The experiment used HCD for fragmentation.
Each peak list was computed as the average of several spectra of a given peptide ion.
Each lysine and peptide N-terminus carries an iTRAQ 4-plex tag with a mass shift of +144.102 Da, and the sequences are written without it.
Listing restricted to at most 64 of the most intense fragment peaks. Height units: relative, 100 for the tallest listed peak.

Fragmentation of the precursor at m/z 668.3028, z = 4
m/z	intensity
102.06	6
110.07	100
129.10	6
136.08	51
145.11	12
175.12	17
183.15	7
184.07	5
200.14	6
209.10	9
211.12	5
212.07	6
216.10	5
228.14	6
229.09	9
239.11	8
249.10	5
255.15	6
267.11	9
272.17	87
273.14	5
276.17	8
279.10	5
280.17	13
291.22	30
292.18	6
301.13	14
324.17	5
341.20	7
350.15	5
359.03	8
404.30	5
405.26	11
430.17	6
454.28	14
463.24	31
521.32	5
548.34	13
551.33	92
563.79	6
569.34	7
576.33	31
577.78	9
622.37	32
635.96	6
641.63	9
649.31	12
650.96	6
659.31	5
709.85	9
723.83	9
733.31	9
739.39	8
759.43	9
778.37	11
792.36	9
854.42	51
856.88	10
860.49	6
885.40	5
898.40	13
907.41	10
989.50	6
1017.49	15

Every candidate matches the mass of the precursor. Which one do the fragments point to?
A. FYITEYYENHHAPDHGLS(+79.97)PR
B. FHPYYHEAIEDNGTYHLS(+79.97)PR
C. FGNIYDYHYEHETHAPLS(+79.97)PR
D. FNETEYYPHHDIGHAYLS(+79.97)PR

Answer: C, FGNIYDYHYEHETHAPLS(+79.97)PR.

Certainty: almost certain, 99%
Fragment matches: y1 at 175.12; y2 at 272.17; y5 at 649.31; b1 at 292.18; b3 at 463.24; b4 at 576.33; b5 at 739.39; b6 at 854.42; b7 at 1017.49; b8(2+) at 577.78; b9(2+) at 659.31; b10(2+) at 723.83; b11(2+) at 792.36; b12(2+) at 856.88; b13(2+) at 907.41; b14(3+) at 650.96; y2-17 at 255.15; y3-98 at 341.20; y4-98 at 454.28; y5-98 at 551.33; y5-98(2+) at 276.17; y6-98 at 622.37; y7-98 at 759.43; y12-98(2+) at 709.85; b13-18(2+) at 898.40; a4 at 548.34; a7 at 989.50; int NI-28 at 200.14; int HA at 209.10; int TH-28 at 211.12; int NI at 228.14; int TH at 239.11; int EH-18 at 249.10; int EH at 267.11; int YH-28 at 273.14; int YD at 279.10; int YH at 301.13; int HYE at 430.17; E immonium at 102.06; H immonium at 110.07; Y immonium at 136.08; whole tag at 145.11